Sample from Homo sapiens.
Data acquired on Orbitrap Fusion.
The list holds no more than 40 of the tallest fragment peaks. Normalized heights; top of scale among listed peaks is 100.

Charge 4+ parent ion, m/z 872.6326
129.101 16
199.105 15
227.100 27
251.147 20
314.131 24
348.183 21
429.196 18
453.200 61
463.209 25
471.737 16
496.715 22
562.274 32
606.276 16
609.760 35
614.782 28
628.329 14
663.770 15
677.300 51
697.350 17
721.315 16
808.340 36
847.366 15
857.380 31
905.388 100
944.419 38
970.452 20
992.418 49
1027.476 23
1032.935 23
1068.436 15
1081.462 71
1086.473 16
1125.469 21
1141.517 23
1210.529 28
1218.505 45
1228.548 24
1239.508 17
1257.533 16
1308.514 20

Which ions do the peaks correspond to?
348.183 -> y3, 463.209 -> y4, 562.274 -> y5, 677.300 -> y6, 808.340 -> y7, 905.388 -> y8, 453.200 -> y8^2, 992.418 -> y9, 496.715 -> y9^2, 1218.505 -> y11, 609.760 -> y11^2, 1032.935 -> y18^2, 1081.462 -> y19^2, 721.315 -> y19^3, 1210.529 -> y22^2, 628.329 -> b5, 1068.436 -> b8, 1125.469 -> b9, 1239.508 -> b10, 663.770 -> b11^2, 129.101 -> y1-H2O, 697.350 -> b6-H3PO4, 857.380 -> b7-H3PO4, 429.196 -> b7-H3PO4^2, 970.452 -> b8-H3PO4, 1141.517 -> b10-H3PO4, 1228.548 -> b11-H3PO4, 1308.514 -> b11-H2O, 614.782 -> b11-H3PO4^2, 1086.473 -> b19-H3PO4^2, 199.105 -> int(EP-CO), 227.100 -> int(EP), 314.131 -> int(SEP)

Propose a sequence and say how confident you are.
LTRQES[+79.9663]C[+57.0215]LGNSPPFEKESEPESPMDVDNSK (0.95)

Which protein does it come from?
Poly(ADP-ribose) glycohydrolase (PARG, Q86W56), residues 281 to 310.